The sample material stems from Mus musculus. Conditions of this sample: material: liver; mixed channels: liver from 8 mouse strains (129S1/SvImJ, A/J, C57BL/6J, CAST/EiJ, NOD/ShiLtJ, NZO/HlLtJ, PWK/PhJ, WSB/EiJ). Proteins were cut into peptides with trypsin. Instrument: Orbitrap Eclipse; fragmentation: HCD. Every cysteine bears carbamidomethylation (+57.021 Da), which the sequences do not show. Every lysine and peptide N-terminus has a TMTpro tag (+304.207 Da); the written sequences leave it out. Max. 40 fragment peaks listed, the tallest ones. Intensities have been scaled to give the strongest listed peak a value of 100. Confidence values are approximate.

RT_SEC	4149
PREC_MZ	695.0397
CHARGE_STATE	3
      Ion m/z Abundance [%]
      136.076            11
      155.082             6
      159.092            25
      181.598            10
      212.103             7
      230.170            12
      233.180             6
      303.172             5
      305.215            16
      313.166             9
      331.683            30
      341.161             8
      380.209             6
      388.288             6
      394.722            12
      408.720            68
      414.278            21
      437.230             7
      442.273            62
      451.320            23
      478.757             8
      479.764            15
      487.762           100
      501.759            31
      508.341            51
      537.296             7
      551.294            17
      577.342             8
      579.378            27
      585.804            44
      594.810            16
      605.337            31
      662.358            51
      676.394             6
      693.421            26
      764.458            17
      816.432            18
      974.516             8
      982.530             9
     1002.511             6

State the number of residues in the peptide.
The peptide has 14 residues.

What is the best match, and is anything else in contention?
HYGPGWVSMANAGK
Conf.: 99%
Next best: none in contention

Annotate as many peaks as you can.
451.320: y1
508.341: y2
579.378: y3
693.421: y4
764.458: y5
982.530: y7
442.273: b1
605.337: b2
303.172: b2^2
662.358: b3
331.683: b3^2
380.209: b4^2
816.432: b5
408.720: b5^2
1002.511: b6
501.759: b6^2
551.294: b7^2
594.810: b8^2
676.394: y4-17
585.804: b8-18^2
414.278: a1
577.342: a2
974.516: a6
155.082: internal-GP
212.103: internal-GPG
341.161: internal-PGW
136.076: Imm-Y
159.092: Imm-W
305.215: intact tag

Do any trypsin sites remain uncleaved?
No site was missed.